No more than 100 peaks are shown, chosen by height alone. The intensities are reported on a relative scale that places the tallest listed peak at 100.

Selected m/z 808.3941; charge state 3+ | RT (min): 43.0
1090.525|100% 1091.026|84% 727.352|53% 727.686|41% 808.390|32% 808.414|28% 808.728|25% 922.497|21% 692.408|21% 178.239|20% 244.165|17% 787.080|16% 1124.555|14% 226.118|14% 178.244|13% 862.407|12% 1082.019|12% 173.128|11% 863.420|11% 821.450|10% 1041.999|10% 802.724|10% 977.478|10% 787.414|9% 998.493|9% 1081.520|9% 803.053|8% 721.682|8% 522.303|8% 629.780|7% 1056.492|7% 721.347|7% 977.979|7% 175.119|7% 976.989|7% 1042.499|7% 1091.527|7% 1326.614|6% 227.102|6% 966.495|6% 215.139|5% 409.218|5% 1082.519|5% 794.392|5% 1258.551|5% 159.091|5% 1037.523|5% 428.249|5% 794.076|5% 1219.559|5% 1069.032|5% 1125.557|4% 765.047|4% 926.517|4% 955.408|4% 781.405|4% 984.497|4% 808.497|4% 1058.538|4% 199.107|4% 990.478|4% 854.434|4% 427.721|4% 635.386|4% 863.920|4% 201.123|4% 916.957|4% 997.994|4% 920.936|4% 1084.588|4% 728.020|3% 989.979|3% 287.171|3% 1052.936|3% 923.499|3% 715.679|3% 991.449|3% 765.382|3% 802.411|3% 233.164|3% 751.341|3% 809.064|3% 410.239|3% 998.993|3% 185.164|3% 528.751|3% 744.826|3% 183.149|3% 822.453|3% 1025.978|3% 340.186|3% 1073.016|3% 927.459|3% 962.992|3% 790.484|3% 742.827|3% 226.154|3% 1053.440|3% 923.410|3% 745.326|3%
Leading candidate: (+43.01)-SLPELDRDKSDSDTEGLLFSR
Confidence in the match: 0.90
Modified residues: carbamylation on the N-terminus
Theoretical neutral mass: 2422.1612 Da
Error: -0.3 ppm
Share of listed intensity explained: 63%
Cleavages seen: 17 of 20
Organism: Homo sapiens
Observed mass: 2422.160 Da
Stretches of unproven order: D6-R7, D8-K9, S10-D11
Marked peaks:
175.119: y1
409.218: y3
522.303: y4
635.386: y5
692.408: y6
821.450: y7
922.497: y8
1037.523: y9
1124.555: y10
1326.614: y12
920.936: y16^2
977.478: y17^2
1041.999: y18^2
1090.525: y19^2
727.352: y19^3
765.047: y20^3
854.434: b7
427.721: b7^2
751.341: b13^2
1081.520: b19^2
226.118: b2-18
742.827: b13-17^2
802.724: prec-17^3
808.390: prec^3
199.107: internal-PE-28
227.102: internal-PE
340.186: internal-LPE
727.686: y19^3 isotope
728.020: y19^3 2nd isotope
765.382: y20^3 isotope
803.053: prec-17^3 isotope
808.728: prec^3 isotope
809.064: prec^3 2nd isotope
822.453: y7 isotope
923.499: y8 isotope
977.979: y17^2 isotope
1042.499: y18^2 isotope
1082.019: b19^2 isotope
1082.519: b19^2 2nd isotope
1091.026: y19^2 isotope
1091.527: y19^2 2nd isotope
1125.557: y10 isotope

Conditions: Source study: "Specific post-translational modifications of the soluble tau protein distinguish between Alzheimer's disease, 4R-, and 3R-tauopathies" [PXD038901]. Sample: Homo sapiens. Sample details: material: post mortem brain cortex. Digestion of the proteins employed trypsin. Fragmentation was carried out by HCD, with Orbitrap Fusion Lumos as the instrument.